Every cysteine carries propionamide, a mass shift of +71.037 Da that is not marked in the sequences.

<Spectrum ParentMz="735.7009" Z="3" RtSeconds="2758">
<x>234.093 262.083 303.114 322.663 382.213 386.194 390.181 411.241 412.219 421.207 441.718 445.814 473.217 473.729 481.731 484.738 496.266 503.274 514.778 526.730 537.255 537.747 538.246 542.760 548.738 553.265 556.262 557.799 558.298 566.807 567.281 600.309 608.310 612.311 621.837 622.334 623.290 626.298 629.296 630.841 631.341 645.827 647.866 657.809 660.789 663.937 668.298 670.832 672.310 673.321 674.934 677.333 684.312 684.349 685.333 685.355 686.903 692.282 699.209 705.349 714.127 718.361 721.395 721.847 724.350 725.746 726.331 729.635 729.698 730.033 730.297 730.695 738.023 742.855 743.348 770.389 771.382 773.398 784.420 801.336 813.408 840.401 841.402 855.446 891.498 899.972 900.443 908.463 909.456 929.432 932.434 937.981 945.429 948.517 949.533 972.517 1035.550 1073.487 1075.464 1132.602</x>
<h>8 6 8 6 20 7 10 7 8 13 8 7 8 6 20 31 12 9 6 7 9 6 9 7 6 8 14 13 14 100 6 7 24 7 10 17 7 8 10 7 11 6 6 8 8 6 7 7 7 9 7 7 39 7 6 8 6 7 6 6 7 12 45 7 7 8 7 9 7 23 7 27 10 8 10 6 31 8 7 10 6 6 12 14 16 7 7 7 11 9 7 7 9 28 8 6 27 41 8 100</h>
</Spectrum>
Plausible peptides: {"SCKPGQVCQPSGGILSCVTK": "near certain"}
Elemental formula: C91H157N27O30S3
Theoretical neutral mass: 2204.0752 Da
Precursor error: +2.6 ppm
Matched intensity: 52%
Protein: IgGFc-binding protein (FCGBP, Q9Y6R7)
Organism: Homo sapiens
Observed mass: 2204.081 Da
Order taken from the database: S1-C2, P4-Q6, G13-I14, S16-K20
Fragment ions:
y11^2+: 566.807
y11: 1132.602
y6: 721.395
b9: 1073.487
PGQVCQ internal: 684.312
b7: 771.382
y9: 948.517
y10: 1035.550
y5: 608.310
p-NH3^3+: 730.033
y8: 891.498
y11-NH3^2+: 558.298
y11-H2O^2+: 557.799
b11^2+: 629.296
y12-H2O^2+: 621.837
b3: 390.181
b8: 945.429
b9^2+: 537.255
y4-H2O: 503.274
b14^2+: 742.855
PSGGI internal: 412.219
b12^2+: 657.809
a2: 234.093
CQ internal: 303.114
b8^2+: 473.217
b6: 672.310
p-H2O^3+: 729.698
y17^2+: 908.463
b7^2+: 386.194
y12^2+: 630.841
y18^2+: 972.517
b2: 262.083

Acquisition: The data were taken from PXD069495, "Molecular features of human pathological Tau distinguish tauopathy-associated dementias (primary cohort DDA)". The sample comes from Homo sapiens. Recorded for this sample: material: cerebral cortex; clinical group: Alzheimer disease; extract: sarkosyl-insoluble fraction. The peptides come from proteins digested with trypsin. The mass spectrometer used for acquisition was timsTOF Pro.